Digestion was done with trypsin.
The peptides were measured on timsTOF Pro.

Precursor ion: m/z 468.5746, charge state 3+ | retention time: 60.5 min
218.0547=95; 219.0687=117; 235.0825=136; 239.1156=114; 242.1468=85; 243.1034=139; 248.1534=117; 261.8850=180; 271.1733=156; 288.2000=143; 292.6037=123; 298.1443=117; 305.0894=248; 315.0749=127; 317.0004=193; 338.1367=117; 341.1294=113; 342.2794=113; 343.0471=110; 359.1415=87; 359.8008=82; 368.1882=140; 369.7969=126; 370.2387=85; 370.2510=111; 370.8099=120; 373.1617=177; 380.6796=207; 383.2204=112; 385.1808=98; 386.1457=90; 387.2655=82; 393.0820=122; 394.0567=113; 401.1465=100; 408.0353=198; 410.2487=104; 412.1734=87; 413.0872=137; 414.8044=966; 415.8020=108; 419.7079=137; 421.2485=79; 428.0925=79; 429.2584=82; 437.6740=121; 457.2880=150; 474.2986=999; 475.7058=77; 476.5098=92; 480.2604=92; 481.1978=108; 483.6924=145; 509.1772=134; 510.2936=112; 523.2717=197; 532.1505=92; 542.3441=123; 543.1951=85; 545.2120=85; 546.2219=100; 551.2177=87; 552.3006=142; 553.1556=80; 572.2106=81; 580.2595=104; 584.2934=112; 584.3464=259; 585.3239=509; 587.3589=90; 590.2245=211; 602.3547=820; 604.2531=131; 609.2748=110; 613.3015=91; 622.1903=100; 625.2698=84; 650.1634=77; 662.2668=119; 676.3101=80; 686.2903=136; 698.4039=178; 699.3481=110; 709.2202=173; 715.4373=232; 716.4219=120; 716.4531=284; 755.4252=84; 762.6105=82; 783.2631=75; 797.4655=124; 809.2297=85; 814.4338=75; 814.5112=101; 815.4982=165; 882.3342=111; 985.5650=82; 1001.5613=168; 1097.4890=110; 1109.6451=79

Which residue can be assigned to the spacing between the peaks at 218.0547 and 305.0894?
Subtraction gives 87.0347, which matches the residue mass of serine (S) (87.0320).

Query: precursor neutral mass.
Multiplying (m/z − 1.00728) by 3 gives a neutral mass of 1402.702 Da.

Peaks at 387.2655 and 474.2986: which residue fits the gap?
The gap equals 87.0331 and corresponds to serine (S), which has a residue mass of 87.0320.

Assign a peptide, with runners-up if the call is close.
GC(cam)SVGEVLQSVLR, probability 99%

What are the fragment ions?
  218.0547 b2
  271.1733 y2-NH3
  288.2000 y2
  305.0894 b3
  370.2387 y3-NH3
  386.1457 b4-H2O
  387.2655 y3
  474.2986 y4
  572.2106 b6-H2O
  584.3464 y5-H2O
  585.3239 y5-NH3
  590.2245 b6
  602.3547 y5
  698.4039 y6-NH3
  715.4373 y6
  797.4655 y7-NH3
  814.5112 y7

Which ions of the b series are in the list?
b2, b3 and b6.

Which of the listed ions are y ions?
y2, y3, y4, y5, y6 and y7.

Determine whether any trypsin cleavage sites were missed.
None present.